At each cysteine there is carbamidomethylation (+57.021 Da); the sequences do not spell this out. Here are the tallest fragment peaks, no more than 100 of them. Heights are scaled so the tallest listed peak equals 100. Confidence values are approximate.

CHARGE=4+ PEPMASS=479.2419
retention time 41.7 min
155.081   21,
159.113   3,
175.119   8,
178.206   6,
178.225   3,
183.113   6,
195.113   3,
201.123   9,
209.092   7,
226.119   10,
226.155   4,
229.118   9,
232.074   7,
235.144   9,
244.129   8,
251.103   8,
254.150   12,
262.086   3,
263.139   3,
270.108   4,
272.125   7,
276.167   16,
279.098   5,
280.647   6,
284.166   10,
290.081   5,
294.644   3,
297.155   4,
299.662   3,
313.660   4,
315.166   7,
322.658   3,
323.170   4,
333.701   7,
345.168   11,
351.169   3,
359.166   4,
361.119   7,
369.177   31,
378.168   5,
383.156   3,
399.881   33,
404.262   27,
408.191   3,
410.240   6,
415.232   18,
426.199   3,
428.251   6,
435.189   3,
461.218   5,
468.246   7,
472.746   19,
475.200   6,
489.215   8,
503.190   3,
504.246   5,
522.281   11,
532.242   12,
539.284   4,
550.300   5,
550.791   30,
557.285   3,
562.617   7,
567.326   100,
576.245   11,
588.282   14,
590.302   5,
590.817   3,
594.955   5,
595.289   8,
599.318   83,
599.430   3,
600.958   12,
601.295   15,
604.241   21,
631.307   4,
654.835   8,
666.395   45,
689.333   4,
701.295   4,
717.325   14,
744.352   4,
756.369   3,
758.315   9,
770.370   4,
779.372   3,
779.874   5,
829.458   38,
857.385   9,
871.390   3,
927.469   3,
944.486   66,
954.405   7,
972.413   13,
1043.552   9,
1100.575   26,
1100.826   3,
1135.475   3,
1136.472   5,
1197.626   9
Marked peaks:
- y4, 567.326
- y10²⁺, 599.318
- y7, 944.486
- y5, 666.395
- y6, 829.458
- y10³⁺, 399.881
- internal-PGVD, 369.177
- y9²⁺, 550.791
- y3, 404.262
- y9, 1100.575
- internal-PG, 155.081
- y7²⁺, 472.746
- y6²⁺, 415.232
- y2, 276.167
- y15³⁺+i, 601.295
- b6, 717.325
- b5, 588.282
- internal-PGVDY, 532.242
- y15³⁺, 600.958
- internal-PGV, 254.150
- y8²⁺, 522.281
- y4²⁺, 284.166
- internal-YV-CO, 235.144
- b2, 229.118
- y8, 1043.552
- a2, 201.123
- y10, 1197.626
- internal-DK, 244.129
- y11-H2O²⁺, 654.835
- y1, 175.119
- internal-DY-CO, 251.103
- internal-KACE, 489.215
- y5²⁺, 333.701
- internal-AC, 232.074
- internal-DKA, 315.166
- internal-ACE, 361.119
- internal-GVD, 272.125
- y14³⁺, 562.617
- b4-H2O, 410.240
- internal-DKAC, 475.200
- b4, 428.251
- internal-VDY, 378.168
- internal-CE, 290.081
- y4-NH3, 550.300
- y13²⁺+i, 779.874
- internal-DY, 279.098
- internal-PGVDYV, 631.307
- b6²⁺, 359.166
- y13-H2O²⁺, 770.370
- a6, 689.333
- internal-CE-CO, 262.086
- internal-GVDY, 435.189
- y13²⁺, 779.372
- internal-YV, 263.139
- b5²⁺, 294.644
Suggested sequence: LDKACEPGVDYVYKTR (very strong)
Modified residues: only the fixed ones | Chemical formula: C84H132N22O27S | Calculated monoisotopic mass: 1912.9353 Da | Backbone bonds with an ion: 15 of 15 | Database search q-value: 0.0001 | Stretches of unproven order: none

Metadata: The biological source of the sample is Macaca mulatta. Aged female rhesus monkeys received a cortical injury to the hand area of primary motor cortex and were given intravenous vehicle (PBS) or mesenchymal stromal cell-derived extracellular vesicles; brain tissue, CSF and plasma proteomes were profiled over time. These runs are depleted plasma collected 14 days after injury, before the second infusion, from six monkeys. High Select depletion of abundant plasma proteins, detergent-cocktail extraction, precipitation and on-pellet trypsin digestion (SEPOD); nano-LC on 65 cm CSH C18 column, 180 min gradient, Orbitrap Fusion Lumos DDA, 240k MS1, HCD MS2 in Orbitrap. Experimental condition: material: depleted plasma; health: cortical injury of primary motor cortex; time: 14 days after injury (before second infusion). Proteolytic enzyme: trypsin. Acquired on Orbitrap Fusion Lumos with HCD.